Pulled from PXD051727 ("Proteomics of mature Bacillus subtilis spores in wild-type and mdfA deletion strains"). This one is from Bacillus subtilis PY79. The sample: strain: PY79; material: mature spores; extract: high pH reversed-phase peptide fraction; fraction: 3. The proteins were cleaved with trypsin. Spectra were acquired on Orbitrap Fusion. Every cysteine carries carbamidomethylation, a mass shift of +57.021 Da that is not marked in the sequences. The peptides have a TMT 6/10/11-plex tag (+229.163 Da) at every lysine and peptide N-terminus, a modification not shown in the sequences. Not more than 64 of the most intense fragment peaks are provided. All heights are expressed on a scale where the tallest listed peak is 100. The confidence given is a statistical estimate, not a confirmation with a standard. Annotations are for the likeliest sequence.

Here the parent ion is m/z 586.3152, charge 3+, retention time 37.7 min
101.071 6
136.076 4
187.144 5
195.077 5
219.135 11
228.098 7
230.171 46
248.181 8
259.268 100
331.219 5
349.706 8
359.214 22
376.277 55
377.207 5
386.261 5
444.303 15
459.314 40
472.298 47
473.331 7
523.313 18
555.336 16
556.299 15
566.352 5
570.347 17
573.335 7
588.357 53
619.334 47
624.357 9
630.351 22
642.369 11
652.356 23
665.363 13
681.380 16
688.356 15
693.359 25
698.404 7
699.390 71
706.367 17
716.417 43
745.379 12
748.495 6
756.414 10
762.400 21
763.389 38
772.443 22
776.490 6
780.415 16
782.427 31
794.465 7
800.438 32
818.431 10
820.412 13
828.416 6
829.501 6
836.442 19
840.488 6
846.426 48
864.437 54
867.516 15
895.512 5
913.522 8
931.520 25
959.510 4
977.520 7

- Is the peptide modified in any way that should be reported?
  Yes. What should be reported: oxidation on M3 and oxidation on M10.

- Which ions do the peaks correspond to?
  m/z 376.277: y1 +K
m/z 523.313: y2 +M[Oxidation]
m/z 652.356: y3 +E
m/z 780.415: y4 +Q
m/z 359.214: b1 +E
m/z 472.298: b2 +I
m/z 619.334: b3 +M[Oxidation]
m/z 706.367: b4 +S
m/z 763.389: b5 +G
m/z 864.437: b6 +T
m/z 977.520: b7 +I
m/z 459.314: y2-CH4SO
m/z 588.357: y3-CH4SO
m/z 716.417: y4-CH4SO
m/z 762.400: y4-H2O
m/z 829.501: y5-CH4SO
m/z 555.336: b3-CH4SO
m/z 642.369: b4-CH4SO
m/z 688.356: b4-H2O
m/z 699.390: b5-CH4SO
m/z 745.379: b5-H2O
m/z 800.438: b6-CH4SO
m/z 846.426: b6-H2O
m/z 913.522: b7-CH4SO
m/z 959.510: b7-H2O
m/z 331.219: a1
m/z 444.303: a2
m/z 836.442: a6
m/z 101.071: Q immonium
m/z 230.171: intact tag

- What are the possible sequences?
  EIM[Oxidation]SGTIQEM[Oxidation]K (0.99)

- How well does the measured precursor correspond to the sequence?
  The calculated m/z comes out at 586.3124, for an error of +4.8 ppm.

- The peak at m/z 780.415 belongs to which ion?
  For m/z 780.415, the assignment is y4: the last 4 residues (QEMK), charge 1+.

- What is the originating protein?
  Uncharacterized lipoprotein YutC (yutC, O32128), residues 168 to 178.

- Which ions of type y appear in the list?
  y1, y2, y3 and y4.